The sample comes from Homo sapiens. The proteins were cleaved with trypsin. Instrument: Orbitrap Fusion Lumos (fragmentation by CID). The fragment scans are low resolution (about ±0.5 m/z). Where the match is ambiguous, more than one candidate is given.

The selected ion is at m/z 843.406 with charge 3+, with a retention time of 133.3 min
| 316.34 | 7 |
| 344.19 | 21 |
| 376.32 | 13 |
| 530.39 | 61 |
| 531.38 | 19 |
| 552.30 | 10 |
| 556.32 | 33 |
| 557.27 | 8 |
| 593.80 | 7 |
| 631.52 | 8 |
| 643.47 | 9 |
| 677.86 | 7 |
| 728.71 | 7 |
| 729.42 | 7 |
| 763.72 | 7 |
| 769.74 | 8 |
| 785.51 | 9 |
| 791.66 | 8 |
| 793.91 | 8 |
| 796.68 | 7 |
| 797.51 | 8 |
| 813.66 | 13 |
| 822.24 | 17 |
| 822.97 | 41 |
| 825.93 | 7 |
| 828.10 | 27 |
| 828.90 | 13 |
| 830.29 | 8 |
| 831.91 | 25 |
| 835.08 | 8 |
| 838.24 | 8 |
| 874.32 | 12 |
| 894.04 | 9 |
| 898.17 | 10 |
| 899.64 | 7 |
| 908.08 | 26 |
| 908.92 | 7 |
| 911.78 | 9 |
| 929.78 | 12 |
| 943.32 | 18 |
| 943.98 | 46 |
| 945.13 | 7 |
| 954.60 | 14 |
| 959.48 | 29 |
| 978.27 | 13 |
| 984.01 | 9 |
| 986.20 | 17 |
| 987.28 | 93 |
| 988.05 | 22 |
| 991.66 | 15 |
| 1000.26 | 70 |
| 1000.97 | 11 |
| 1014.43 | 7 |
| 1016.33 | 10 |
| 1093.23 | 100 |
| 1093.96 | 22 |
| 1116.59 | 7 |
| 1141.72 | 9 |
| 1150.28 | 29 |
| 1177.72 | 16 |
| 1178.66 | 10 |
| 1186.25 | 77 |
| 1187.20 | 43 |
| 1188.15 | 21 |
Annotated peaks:
- a1+, 316.34
- b1+, 344.19
- y1+, 376.32
- y3+, 530.39
- y3+ isotope, 531.38
- b3+, 556.32
- b3+ isotope, 557.27
- y4+, 643.47
- y11++, 785.51
- b12++, 828.10
- y6+, 874.32
- y13++ or b13++, 908.08
- b14++, 943.32
- b7+, 959.48
- y15++, 987.28
- b15++, 1000.26
- y17++, 1093.23
Plausible peptides:
1. [TMT6plex]-NPDGTMNLMNWEC[Carbamidomethyl]AIPGK[TMT6plex] and a sodium ion in place of a proton (+21.982 Da), position not fixed by the fragments: 0.90
From protein: SUMO-conjugating enzyme UBC9 (UBE2I, P63279)
Position in protein: 31-48
Organism: Homo sapiens
Measured neutral mass: 2527.196 Da